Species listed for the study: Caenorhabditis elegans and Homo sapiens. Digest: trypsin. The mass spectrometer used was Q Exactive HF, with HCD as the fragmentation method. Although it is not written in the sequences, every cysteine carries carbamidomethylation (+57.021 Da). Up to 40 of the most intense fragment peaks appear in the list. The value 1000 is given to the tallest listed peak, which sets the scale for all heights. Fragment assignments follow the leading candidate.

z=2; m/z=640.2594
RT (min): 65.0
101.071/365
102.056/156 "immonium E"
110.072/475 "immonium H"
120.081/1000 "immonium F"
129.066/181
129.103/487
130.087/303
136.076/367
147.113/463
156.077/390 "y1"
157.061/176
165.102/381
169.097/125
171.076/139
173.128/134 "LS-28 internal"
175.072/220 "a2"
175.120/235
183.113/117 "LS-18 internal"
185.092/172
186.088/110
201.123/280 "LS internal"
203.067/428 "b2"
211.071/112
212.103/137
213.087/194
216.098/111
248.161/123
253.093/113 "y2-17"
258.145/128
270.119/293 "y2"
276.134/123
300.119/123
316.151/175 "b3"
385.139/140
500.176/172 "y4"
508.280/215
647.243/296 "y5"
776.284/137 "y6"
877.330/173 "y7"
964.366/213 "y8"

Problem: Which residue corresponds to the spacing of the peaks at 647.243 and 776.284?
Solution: Measured gap 129.041 versus residue mass 129.043: a match to glutamate (E).

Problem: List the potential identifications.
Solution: SDLSTEFDDNH, 99%